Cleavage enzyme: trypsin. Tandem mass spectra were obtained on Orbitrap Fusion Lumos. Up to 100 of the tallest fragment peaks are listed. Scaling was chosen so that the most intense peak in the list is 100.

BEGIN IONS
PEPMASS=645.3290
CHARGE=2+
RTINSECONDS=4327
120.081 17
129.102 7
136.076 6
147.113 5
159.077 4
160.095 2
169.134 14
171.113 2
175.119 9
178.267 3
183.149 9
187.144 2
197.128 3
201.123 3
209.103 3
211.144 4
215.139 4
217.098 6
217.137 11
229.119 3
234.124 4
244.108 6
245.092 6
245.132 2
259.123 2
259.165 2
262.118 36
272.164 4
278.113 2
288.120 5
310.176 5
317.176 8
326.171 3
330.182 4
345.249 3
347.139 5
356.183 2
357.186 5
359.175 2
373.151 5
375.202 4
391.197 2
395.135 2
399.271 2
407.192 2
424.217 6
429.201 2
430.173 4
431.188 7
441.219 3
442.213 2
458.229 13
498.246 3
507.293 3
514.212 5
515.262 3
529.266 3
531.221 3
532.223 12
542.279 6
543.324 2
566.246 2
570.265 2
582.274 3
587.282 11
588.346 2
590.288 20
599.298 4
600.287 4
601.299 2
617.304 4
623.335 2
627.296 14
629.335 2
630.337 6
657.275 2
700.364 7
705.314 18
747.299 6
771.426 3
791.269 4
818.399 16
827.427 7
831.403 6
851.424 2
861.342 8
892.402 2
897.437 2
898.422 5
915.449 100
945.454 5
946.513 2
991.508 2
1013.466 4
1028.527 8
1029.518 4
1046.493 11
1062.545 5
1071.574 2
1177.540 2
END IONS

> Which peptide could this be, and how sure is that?
- FNLPLDSQAER [99%]

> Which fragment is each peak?
120.081 (imm(F)), 175.119 (y1+), 183.149 (LP-CO internal), 201.123 (LD-CO internal), 211.144 (LP internal), 229.119 (LD internal), 234.124 (a2+), 244.108 (b2-H2O+), 245.092 (b2-NH3+), 262.118 (b2+), 326.171 (PLD internal), 357.186 (y3-H2O+), 375.202 (b3+), 458.229 (y8++), 590.288 (y5+), 700.364 (b6+), 705.314 (y6+), 818.399 (y7+), 897.437 (b8-H2O+), 898.422 (b8-NH3+), 915.449 (b8+), 1028.527 (y9+)
Probably co-isolated: LMTNMIYNYK/2 at m/z 645.81, with 147.113 (y1+), 245.132 (b2+), 310.176 (y2+), 424.217 (y3+), 587.282 (y4+), 831.403 (y6+), 945.454 (y7+), 1046.493 (y8+), 1177.540 (y9+)